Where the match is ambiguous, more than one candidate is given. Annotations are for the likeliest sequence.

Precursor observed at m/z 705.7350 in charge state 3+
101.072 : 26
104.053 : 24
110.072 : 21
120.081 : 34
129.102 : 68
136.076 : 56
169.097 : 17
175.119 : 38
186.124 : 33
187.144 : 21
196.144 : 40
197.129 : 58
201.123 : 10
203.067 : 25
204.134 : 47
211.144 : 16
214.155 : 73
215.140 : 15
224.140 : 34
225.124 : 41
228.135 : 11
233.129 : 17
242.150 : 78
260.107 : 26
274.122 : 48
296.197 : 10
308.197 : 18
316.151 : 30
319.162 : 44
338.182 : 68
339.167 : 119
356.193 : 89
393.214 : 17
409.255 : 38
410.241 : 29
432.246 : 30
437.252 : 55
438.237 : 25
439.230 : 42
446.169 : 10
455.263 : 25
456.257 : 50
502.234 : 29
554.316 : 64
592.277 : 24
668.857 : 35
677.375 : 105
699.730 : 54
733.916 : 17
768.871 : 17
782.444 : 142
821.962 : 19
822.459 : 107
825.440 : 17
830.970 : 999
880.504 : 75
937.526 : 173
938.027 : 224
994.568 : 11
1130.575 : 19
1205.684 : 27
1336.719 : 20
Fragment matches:
101.072  a1
120.081  immonium F
175.119  y1
197.129  internal-VP
211.144  internal-PL
214.155  a2
224.140  b2-H2O
225.124  b2-NH3
228.135  internal-LN
242.150  b2
308.197  internal-PPL
338.182  b3-H2O
339.167  b3-NH3
356.193  b3
437.252  b4-H2O
438.237  b4-NH3
439.230  y4-NH3
455.263  b4
456.257  y4
668.857  y12-NH3^2
677.375  y12^2
699.730  prec-H2O^3
733.916  y13^2
782.444  y14^2
821.962  b15-NH3^2
822.459  y15-NH3^2
830.970  y15^2
880.504  y16^2
937.526  y17^2
938.027  y17^2 iso1
1336.719  y12-NH3
Likeliest peptide: QLNVPPLPPRGFPFVPPSR
Match probability: 0.90
Modified residues: none
Monoisotopic mass: 2114.1789 Da
Mass error: +2.0 ppm
Intensity explained: 76%
Backbone bonds with an ion: 8 of 18
From protein: Proline-rich protein 27 (PRR27, Q6MZM9)
Protein positions: 98-116
Organism: Homo sapiens
Neutral mass: 2114.183 Da

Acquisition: Source species: Homo sapiens. Peptides were fragmented with HCD.